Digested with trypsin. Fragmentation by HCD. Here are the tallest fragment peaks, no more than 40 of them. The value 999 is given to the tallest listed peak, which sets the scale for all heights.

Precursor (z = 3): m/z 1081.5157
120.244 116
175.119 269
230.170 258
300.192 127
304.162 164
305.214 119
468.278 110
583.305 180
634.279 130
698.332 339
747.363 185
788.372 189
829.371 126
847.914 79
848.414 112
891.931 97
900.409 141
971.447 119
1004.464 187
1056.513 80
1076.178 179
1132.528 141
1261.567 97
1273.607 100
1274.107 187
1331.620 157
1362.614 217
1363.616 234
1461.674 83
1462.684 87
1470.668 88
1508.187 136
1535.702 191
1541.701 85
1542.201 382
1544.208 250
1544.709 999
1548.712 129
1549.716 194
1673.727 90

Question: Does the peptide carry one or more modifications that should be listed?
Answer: Yes. Reportable: a TMTpro tag on the N-terminus, carbamidomethylation on C7 and a TMTpro tag on K9.

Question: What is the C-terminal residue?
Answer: It is arginine (R).

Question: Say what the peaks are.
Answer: b3 at 698.33, y1 at 175.12, y12 M+1 at 1363.62, y12 at 1362.61, y14 M+1 at 1549.72, y9 at 1004.46, y6 at 747.36, b2 at 583.31, y2 at 304.16, b5 at 900.41, y10 at 1132.53, y5 at 634.28, y14 at 1548.71, b4 at 829.37, b6 at 971.45, tag ion at 305.21, b9++ M+1 at 848.41, b1 at 468.28, y11 at 1261.57, y13 M+1 at 1462.68, y13 at 1461.67, b9++ at 847.91

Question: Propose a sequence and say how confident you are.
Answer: {"(+304.21)-YDDMAAC(+57.02)MK(+304.21)SVTEQGAELSNEER": "99%"}

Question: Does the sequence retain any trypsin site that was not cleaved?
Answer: 1 skipped, after K9.

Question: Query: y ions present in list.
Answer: y1, y2, y5, y6, y9, y10, y11, y12, y13 and y14.

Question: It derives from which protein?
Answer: 14-3-3 protein zeta/delta (Ywhaz, P63101, Mus musculus), residues 19 to 41; number of other genes with the same peptide: 1.

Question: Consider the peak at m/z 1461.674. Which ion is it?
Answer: Identity of m/z 1461.674: y13 - the last 13 residues (VTEQGAELSNEER), charge 1+.